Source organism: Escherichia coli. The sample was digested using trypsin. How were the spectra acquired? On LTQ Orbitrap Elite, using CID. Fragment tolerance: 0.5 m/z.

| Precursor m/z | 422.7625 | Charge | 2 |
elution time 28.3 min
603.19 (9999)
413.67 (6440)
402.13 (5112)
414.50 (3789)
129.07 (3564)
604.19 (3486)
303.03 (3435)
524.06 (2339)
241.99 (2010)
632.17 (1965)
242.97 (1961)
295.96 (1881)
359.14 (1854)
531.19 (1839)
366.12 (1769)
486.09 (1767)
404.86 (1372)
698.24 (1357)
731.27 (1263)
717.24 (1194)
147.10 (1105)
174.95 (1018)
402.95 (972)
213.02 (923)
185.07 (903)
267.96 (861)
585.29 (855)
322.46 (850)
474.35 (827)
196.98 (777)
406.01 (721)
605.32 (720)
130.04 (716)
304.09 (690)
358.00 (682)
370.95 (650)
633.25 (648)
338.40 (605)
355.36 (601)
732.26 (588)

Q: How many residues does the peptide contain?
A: Peptide length = 7 residues.

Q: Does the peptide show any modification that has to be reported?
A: No, there is none to report.

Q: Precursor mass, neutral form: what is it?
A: From (m/z − 1.00728) × 2 we get 843.510 Da.

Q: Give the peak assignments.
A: [(147.10, "y1"), (359.14, "y3"), (603.19, "y5"), (731.27, "y6"), (366.12, "y6(2+)"), (241.99, "b2"), (370.95, "b3"), (486.09, "b4"), (698.24, "b6"), (413.67, "prec-H2O(2+)"), (604.19, "y5+i"), (732.26, "y6+i")]

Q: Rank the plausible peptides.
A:
1) LKEDVLK: confident

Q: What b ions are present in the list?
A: b2, b3, b4 and b6.

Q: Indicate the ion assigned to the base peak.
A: The ion at m/z 603.19 is y5, corresponding to the last 5 residues (EDVLK), charge 1+.

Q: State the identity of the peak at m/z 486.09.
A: The signal at m/z 486.09 is annotated b4: the first 4 residues (LKED), charge 1+.

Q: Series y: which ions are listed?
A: y1, y3, y5 and y6.